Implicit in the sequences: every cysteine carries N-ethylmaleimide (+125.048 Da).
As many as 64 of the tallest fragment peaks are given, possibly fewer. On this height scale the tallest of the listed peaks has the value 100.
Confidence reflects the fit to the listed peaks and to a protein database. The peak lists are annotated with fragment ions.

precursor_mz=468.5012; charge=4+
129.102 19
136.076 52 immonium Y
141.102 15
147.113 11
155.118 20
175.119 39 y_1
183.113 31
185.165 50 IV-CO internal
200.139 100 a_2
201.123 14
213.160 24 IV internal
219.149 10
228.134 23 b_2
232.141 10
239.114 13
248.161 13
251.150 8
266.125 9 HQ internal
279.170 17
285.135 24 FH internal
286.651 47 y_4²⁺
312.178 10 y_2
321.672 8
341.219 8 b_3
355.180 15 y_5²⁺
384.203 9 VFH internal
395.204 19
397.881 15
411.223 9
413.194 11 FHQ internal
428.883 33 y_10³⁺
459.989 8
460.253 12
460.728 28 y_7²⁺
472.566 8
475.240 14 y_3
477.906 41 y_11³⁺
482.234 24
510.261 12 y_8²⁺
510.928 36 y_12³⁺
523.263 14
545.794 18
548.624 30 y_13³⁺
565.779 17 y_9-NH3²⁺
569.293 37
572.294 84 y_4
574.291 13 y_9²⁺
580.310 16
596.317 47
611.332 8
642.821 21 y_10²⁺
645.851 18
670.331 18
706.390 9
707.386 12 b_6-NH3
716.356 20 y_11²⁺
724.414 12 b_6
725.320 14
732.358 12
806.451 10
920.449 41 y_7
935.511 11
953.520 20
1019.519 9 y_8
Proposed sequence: NLIVFHQVPNHPYHR
Posterior probability: 99%
Modifications: none | Formula: C87H127N27O20 | Monoisotopic mass: 1869.9751 Da | Precursor error: +0.3 ppm | Cleavages seen: 12 of 14 | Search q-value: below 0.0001

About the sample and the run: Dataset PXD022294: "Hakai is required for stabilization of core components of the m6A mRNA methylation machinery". This sample is of Drosophila melanogaster origin. Recorded for this sample: strain: S2R+; material: cells; genotype: control knockdown (lacZ dsRNA). The digesting enzyme was trypsin. Recorded with HCD fragmentation (instrument: Q Exactive Plus).